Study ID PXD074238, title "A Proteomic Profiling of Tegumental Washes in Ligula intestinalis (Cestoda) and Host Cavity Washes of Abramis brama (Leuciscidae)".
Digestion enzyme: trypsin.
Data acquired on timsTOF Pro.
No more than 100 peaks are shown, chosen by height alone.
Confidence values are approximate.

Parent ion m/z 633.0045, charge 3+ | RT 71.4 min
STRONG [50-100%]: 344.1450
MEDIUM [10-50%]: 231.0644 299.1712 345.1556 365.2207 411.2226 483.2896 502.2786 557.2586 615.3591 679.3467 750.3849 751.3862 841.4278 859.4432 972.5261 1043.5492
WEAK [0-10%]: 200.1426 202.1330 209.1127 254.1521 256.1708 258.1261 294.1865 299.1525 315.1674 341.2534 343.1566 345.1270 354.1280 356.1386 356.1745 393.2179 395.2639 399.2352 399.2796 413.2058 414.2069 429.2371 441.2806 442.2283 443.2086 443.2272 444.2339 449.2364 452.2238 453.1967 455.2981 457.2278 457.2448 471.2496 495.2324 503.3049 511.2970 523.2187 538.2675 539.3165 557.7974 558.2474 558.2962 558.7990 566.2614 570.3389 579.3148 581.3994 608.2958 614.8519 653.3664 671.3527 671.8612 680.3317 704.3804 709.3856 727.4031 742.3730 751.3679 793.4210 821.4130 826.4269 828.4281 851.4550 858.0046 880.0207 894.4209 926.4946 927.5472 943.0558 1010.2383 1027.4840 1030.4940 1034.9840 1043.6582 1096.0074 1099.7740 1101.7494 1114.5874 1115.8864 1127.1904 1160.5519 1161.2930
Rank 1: IDDLVGGLAALS(fo)ELHAFK
Confidence: probable
Other possibilities: none
PTMs: formylation on S12; Chemical formula: C86H137N21O27; Monoisotopic mass: 1895.9993 Da; Error: -4.0 ppm; Explained intensity: 40%; Observed mass: 1895.992 Da
Peaks accounted for: [(294.19, "y2"), (365.22, "y3"), (502.28, "y4"), (615.36, "y5"), (859.44, "y7"), (972.53, "y8"), (1043.55, "y9"), (1114.59, "y10"), (557.80, "y10(2+)"), (671.35, "y13(2+)"), (344.15, "b3"), (457.23, "b4"), (841.43, "y7-H2O"), (826.43, "y16-NH3(2+)"), (793.42, "b16-H2O(2+)"), (429.24, "a4"), (299.17, "internal GGLA"), (558.30, "y10(2+) isotope")]